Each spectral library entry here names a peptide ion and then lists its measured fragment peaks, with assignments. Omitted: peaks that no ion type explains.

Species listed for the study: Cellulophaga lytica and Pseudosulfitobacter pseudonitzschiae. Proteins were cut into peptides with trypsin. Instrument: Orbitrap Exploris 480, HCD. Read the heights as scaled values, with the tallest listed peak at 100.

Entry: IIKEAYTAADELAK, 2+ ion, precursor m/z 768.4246
129.102	68 <y1-H2O>
130.086	3 <y1-NH3>
147.113	6 <y1>
199.180	31 <a2>
218.150	8 <y2>
227.176	10 <b2>
240.134	6 <internal-KE-H2O>
242.186	7 <internal-IK>
258.145	3 <internal-KE>
329.183	5 <internal-KEA>
331.236	5 <y3>
355.272	4 <b3>
371.232	3 <internal-IKE>
442.269	3 <y4-H2O>
460.278	11 <y4>
466.304	5 <b4-H2O>
484.314	21 <b4>
492.246	6 <internal-KEAY>
555.348	9 <b5>
575.307	6 <y5>
603.307	3 <b11^2>
646.336	14 <y6>
646.826	6 <y12-NH3^2>
655.336	100 <y12^2>
711.880	15 <y13^2>
717.378	17 <y7>
718.408	7 <b6>
818.426	28 <y8>
981.489	39 <y9>
1052.527	52 <y10>
1076.568	3 <b10>
1163.552	10 <y11-H2O>
1177.618	3 <a11>
1181.569	62 <y11>
1205.604	4 <b11>
1309.666	34 <y12>
Probability correct: 99%

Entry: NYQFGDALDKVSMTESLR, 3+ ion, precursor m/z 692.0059
101.071	21 <imm. Q>
120.081	10 <imm. F>
136.076	41 <imm. Y>
175.119	9 <y1>
244.093	6 <internal-GDA>
244.130	8 <y4-NH3^2>
250.119	100 <a2>
261.087	6 <b2-NH3>
278.113	26 <b2>
292.130	10 <internal-YQ>
320.123	11 <internal-FGD>
375.236	12 <y3>
389.145	8 <b3-NH3>
391.159	6 <internal-FGDA>
406.173	32 <b3>
504.274	7 <y4>
525.785	9 <y9^2>
583.299	8 <y10^2>
605.327	23 <y5>
639.840	8 <y11^2>
675.362	20 <y12^2>
732.870	9 <y13^2>
736.367	20 <y6>
761.385	50 <y14^2>
823.399	92 <y7>
826.406	6 <y15-NH3^2>
834.918	87 <y15^2>
889.947	24 <y16-H2O^2>
890.438	78 <y16-NH3^2>
898.949	38 <y16^2>
922.469	44 <y8>
1032.559	10 <y9-H2O>
1050.562	23 <y9>
1165.590	29 <y10>
1278.677	7 <y11>
Probability correct: 99%